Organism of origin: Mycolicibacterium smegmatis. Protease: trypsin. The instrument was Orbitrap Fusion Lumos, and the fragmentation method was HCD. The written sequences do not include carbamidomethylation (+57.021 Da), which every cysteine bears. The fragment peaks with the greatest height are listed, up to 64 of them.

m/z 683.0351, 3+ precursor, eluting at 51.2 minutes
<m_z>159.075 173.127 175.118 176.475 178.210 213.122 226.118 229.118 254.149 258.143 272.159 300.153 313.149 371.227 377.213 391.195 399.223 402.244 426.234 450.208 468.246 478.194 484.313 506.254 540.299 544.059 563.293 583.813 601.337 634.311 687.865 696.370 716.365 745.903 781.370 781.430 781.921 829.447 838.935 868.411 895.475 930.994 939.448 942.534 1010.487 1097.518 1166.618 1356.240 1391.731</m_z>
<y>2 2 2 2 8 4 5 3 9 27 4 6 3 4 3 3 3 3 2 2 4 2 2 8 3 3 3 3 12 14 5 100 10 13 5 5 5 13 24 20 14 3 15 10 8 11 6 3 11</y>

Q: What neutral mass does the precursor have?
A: 2046.083 Da, calculated as (m/z − 1.00728) × 3.

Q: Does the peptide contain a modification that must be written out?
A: No, none.

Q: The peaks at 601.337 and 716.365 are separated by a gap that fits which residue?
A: A difference of 115.028 is observed; it matches aspartate (D), residue mass 115.027.

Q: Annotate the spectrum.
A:
| m/z | ion |
|---|---|
| 175.118 | y1 +R |
| 402.244 | y3 +IN |
| 601.337 | y6 +AGA |
| 716.365 | y7 +D |
| 829.447 | y8 +L |
| 942.534 | y9 +L |
| 540.299 | y10++ +H |
| 1166.618 | y11 +S |
| 583.813 | y11++ |
| 1391.731 | y13 +PQ |
| 696.370 | y13++ |
| 745.903 | y14++ +V |
| 838.935 | y16++ +DA |
| 895.475 | y17++ +L |
| 258.143 | b3 +SGL |
| 371.227 | b4 +L |
| 468.246 | b5-H2O |
| 226.118 | int(PQ) |
| 229.118 | int(LD) |
| 300.153 | int(LDA) |
| 313.149 | int(PQS) |
| 399.223 | int(GLLD) |
| 450.208 | int(PQSH) |
| 563.293 | int(PQSHL) |

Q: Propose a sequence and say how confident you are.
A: SGLLDAVPQSHLLDAGAINR, almost certain, 99%